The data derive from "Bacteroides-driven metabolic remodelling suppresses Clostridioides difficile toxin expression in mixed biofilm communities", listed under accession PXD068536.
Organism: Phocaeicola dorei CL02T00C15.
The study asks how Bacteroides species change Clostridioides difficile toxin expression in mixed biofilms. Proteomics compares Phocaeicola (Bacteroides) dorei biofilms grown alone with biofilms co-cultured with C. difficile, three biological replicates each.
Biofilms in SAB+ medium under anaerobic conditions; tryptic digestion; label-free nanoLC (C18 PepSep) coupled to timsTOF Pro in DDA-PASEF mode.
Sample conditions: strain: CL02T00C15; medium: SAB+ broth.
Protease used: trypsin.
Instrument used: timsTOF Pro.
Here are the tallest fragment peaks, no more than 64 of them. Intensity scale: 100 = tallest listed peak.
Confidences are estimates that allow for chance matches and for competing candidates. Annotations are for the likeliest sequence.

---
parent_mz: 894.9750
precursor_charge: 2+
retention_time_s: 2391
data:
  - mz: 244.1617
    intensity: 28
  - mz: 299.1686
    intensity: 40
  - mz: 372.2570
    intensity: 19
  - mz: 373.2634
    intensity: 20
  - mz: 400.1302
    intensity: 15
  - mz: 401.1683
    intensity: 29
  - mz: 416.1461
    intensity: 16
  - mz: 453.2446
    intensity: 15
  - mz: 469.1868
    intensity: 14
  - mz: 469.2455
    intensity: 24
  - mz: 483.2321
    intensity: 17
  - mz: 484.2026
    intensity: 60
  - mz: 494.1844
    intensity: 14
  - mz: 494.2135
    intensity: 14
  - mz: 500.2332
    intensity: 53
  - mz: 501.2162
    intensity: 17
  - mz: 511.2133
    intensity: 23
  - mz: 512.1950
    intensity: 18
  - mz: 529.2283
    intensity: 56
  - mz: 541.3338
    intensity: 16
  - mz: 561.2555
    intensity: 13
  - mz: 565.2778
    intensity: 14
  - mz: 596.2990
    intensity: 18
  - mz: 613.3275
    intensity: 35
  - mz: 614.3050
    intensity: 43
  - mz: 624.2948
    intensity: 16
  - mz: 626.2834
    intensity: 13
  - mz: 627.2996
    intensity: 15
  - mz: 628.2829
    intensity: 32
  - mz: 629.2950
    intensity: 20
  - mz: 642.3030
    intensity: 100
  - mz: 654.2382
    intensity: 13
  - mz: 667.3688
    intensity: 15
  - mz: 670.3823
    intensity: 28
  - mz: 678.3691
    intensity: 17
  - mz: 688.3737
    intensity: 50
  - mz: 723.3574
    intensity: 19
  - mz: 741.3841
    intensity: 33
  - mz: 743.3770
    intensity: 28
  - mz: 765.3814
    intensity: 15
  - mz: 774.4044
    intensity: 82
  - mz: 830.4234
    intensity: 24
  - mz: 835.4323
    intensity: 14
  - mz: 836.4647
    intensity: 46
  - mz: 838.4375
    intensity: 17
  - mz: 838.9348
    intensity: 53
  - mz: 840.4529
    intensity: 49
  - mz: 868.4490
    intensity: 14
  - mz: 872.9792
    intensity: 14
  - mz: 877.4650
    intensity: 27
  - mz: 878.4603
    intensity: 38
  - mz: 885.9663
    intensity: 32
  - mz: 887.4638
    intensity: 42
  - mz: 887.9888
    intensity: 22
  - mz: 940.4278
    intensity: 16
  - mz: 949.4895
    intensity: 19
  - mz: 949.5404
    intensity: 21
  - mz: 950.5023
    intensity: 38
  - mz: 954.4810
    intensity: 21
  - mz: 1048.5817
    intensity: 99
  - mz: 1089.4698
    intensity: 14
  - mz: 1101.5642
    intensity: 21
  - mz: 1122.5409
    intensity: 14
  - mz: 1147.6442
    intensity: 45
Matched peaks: y2 +PK at 244.1617; y3 +K at 372.2570; y9 at 1048.5817; y10 +V at 1147.6442; y12^2+ +DL at 688.3737; y14^2+ +GD at 774.4044; y15^2+ +Q at 838.4375; b3 +LQG at 299.1686; b5 +DD at 529.2283; b6 +L at 642.3030; b7 +V at 741.3841; b8 +V at 840.4529; b9 +N at 954.4810; b10 +F at 1101.5642; y6-H2O at 670.3823; b5-H2O at 511.2133; b5-NH3 at 512.1950; b6-H2O at 624.2948; b7-H2O at 723.3574; precursor-H2O^2+ at 885.9663; internal GDDL at 401.1683
Assignment: LQGDDLVVNFSQTKPK
Posterior probability: 0.99
Calculated mass: 1787.9418 Da; Precursor mass error: -3.5 ppm; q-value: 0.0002